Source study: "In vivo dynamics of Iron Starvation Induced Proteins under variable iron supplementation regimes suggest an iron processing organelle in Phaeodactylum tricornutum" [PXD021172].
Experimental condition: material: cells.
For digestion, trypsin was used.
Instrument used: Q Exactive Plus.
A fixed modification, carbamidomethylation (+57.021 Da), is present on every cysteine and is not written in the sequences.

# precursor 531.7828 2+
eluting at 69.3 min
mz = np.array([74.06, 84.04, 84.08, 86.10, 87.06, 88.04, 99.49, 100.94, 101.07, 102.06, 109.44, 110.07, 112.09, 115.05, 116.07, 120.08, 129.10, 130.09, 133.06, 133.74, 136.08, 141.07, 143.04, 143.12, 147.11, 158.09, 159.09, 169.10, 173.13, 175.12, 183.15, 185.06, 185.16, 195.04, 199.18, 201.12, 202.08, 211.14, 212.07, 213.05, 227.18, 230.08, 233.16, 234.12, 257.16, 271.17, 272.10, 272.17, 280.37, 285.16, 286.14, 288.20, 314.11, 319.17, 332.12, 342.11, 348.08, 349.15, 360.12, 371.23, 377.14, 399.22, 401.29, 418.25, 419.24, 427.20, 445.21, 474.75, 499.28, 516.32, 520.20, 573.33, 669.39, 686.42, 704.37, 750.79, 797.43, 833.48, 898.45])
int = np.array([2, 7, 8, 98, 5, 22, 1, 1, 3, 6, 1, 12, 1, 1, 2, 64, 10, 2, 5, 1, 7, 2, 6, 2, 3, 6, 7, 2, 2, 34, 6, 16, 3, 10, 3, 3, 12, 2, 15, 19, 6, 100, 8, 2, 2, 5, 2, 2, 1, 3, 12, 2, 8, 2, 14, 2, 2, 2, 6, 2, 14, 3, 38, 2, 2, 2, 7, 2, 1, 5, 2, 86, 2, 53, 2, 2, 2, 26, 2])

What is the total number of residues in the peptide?
9 residues.

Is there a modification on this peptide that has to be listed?
No reportable modification.

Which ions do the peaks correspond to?
y1 +R 175.12
y2 +I 288.20
y3 +L 401.29
y4 +D 516.32
y5 +G 573.33
y6 +L 686.42
y7 +F 833.48
b2 +DN 230.08
b3 +F 377.14
y1-NH3 158.09
y2-NH3 271.17
y6-NH3 669.39
b2-H2O 212.07
b2-NH3 213.05
b3-NH3 360.12
a1 88.04
a2 202.08
a3 349.15
int. LI-CO 199.18
int. LI 227.18
int. LGD 286.14
int. LGDL 399.22
Imm-L/I 86.10
Imm-N 87.06
Imm-R-NH3 112.09
Imm-F 120.08

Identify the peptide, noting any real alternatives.
DNFLGDLIR
Assignment confidence: 0.99

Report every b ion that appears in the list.
b2 and b3.

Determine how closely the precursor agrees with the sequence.
With a calculated m/z of 531.7826, the error comes to +0.5 ppm.

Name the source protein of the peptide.
HTTM-like domain-containing protein (PHATRDRAFT_46618, B7G1V9), residues 252 to 260.

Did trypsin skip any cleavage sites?
It has none.